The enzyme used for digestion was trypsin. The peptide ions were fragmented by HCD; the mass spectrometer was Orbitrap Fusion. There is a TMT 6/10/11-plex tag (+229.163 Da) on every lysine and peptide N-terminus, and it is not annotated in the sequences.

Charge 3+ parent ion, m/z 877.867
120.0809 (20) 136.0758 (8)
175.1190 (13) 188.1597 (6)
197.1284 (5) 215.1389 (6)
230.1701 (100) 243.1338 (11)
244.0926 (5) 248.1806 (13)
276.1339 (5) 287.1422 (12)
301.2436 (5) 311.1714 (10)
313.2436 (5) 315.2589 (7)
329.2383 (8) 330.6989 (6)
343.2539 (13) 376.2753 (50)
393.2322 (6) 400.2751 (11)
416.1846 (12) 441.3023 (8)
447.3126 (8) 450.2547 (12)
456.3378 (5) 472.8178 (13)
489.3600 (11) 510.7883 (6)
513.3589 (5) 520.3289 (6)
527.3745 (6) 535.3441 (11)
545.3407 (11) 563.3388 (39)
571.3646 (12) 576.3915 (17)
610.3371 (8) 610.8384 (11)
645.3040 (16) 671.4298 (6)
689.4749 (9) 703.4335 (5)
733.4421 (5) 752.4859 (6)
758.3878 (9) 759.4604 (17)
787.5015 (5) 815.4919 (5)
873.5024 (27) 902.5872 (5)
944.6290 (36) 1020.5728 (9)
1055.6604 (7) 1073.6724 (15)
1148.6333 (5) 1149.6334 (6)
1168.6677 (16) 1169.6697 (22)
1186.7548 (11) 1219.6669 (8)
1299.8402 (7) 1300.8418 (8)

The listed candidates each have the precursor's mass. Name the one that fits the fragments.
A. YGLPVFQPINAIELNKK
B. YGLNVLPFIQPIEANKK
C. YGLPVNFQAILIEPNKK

Choice C, YGLPVNFQAILIEPNKK.

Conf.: 99%
Annotated peaks: 376.2753 = y1 | 944.6290 = y4 | 472.8178 = y4^2 | 1073.6724 = y5 | 1186.7548 = y6 | 1299.8402 = y7 | 393.2322 = b1 | 450.2547 = b2 | 563.3388 = b3 | 759.4604 = b5 | 873.5024 = b6 | 1020.5728 = b7 | 1148.6333 = b8 | 1219.6669 = b9 | 1055.6604 = y5-H2O | 535.3441 = a3 | 311.1714 = int(PVN) | 120.0809 = Imm-F | 136.0758 = Imm-Y | 230.1701 = intact tag | 1149.6334 = b8 13C | 1300.8418 = y7 13C